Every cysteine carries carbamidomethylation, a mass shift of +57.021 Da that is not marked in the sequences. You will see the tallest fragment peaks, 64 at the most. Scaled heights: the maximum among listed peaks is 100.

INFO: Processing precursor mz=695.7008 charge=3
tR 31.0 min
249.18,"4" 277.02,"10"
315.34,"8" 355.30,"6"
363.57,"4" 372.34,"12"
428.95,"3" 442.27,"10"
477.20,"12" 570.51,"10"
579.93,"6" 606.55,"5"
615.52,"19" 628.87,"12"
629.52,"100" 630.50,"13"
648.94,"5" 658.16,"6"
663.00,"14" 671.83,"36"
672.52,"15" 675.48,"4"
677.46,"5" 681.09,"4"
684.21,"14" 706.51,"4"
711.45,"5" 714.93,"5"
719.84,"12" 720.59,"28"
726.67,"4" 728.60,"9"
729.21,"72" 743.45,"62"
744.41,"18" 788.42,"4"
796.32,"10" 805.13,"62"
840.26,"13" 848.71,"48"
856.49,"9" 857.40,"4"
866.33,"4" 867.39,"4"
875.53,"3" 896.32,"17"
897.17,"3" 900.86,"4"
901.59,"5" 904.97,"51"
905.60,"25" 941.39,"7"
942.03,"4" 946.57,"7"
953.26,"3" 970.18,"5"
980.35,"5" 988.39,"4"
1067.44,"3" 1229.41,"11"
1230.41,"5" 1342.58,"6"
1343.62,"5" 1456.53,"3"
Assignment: YLLSPEKDPDALNPTNLGK 99%
PTMs: none
Elemental formula: C93H149N23O31
Calculated monoisotopic mass: 2084.0790 Da
Mass error: +0.8 ppm
Cleavages seen: 10 of 18
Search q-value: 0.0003
Organism: Acetobacterium wieringae
Neutral mass: 2084.081 Da
Fragment ions:
629.52 y6+
315.34 y6++
743.45 y7+
856.49 y8+
570.51 y11++
805.13 y15++
848.71 y16++
904.97 y17++
277.02 b2+
477.20 b4+
946.57 b8+
579.93 b10++
1229.41 b11+
615.52 b11++
1342.58 b12+
671.83 b12++
1456.53 b13+
729.21 b13++
941.39 b17++
970.18 b18++
663.00 b12-H2O++
719.84 b13-H2O++
249.18 a2+
372.34 y7++ or b3-H2O+
796.32 y15-NH3++ or y15-H2O++
896.32 y17-H2O++ or y17-NH3++
630.50 y6+ iso1
744.41 y7+ iso1
857.40 y8+ iso1
1230.41 b11+ iso1
1343.62 b12+ iso1

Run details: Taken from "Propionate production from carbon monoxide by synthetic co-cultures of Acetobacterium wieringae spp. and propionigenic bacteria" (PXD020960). Species listed for the study: Acetobacterium wieringae and Anaerotignum neopropionicum DSM 3847. Conditions of this sample: strain: Acetobacterium wieringae strain JM + Anaerotignum neopropionicum DSM 3847; material: cell pellet; treatment: carbon monoxide with 20 mM acetate; medium: basal medium with 1 mM formate, 0.1 g/L yeast extract, 20 mM acetate, CO/N2/CO2 (50:30:20) headspace; time: day 4; extract: SDS lysate, in-gel trypsin digest; fraction: gel slice 1. Peptides were generated by digestion with trypsin. MS/MS on LTQ Orbitrap, fragmentation by CID. Fragments were measured at unit resolution, so match them within 0.5 m/z.